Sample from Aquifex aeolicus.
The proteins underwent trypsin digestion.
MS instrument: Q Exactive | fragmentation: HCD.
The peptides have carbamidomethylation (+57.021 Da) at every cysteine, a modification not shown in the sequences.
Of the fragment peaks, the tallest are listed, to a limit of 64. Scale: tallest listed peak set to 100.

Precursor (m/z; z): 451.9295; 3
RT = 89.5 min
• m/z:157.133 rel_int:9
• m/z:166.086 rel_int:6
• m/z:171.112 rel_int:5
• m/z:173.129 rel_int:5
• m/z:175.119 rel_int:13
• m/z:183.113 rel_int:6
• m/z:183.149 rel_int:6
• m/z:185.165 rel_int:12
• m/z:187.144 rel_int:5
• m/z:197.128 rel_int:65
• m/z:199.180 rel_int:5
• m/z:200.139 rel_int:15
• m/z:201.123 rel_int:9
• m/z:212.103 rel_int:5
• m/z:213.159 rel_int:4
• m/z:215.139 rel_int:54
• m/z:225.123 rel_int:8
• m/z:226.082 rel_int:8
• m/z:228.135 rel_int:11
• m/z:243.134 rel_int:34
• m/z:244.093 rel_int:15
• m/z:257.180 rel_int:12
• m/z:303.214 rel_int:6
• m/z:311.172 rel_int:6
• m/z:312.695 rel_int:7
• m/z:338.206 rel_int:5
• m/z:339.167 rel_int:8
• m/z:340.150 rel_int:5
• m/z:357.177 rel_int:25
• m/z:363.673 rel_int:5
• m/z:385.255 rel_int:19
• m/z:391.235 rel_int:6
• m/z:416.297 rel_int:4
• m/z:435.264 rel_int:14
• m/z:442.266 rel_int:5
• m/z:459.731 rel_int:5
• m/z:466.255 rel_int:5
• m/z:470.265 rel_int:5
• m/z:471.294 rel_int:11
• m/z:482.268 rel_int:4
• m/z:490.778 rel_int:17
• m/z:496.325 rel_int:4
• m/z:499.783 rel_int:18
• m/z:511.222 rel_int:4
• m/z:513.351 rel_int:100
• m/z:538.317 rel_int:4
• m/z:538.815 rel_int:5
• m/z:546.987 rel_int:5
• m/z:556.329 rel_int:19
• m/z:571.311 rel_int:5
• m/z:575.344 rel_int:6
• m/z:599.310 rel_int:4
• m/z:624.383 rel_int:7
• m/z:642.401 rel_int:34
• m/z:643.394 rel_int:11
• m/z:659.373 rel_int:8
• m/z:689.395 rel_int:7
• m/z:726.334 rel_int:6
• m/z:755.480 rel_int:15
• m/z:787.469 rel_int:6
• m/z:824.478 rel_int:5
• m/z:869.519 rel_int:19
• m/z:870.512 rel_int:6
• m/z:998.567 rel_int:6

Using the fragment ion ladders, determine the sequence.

Precursor m/z = 451.9295, charge = 3+, neutral mass = 1352.767 Da.

y ladder, starting at 19.018 for water plus a proton, read from the C-terminus:
y2 303.214: +284.196 = a gap that fits K + R (order open)
y3 416.297: +113.083 = L/I
y4 513.351: +97.054 = P
y5 642.401: +129.050 = E
y6 755.480: +113.079 = L/I
y7 869.519: +114.039 = N
y8 998.567: +129.048 = E
Last y -> MH+ (whole peptide): 355.21 = an unresolved gap

We read the b series from the N-terminus, starting from a proton (1.007):
b2 243.134: +242.127 = a gap that fits E + L/I, or K + N (order open)
b 599.310: +356.176 = an unresolved gap

Given the precursor mass, the b ion at 243.134 and the y ion at 998.567 break bonds that are 113.08 apart: L/I

Result: {242.127}LENLEPL{284.196}, incomplete where a mass is shown. L stands for leucine or isoleucine, which have the same mass.

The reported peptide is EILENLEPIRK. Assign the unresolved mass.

Gap 242.127 -> EI (242.127)
Gap 284.196 -> RK (284.196)
Total: 1352.766 Da calculated, 1352.767 Da from the precursor.

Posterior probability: 99%
Peak annotations: 200.139 y3-17^2, 215.139 a2, 225.123 b2-18, 226.082 EN-18 internal, 228.135 NL internal, 243.134 b2, 244.093 EN internal, 257.180 y4^2, 303.214 y2, 312.695 y5-18^2, 338.206 b3-18, 339.167 LEN-18 internal, 357.177 LEN internal, 416.297 y3, 435.264 y7^2, 470.265 ILEN internal, 490.778 y8-18^2, 496.325 y4-17, 499.783 y8^2, 513.351 y4, 556.329 y9^2, 571.311 a5, 599.310 b5, 624.383 y5-18, 642.401 y5, 755.480 y6, 869.519 y7, 998.567 y8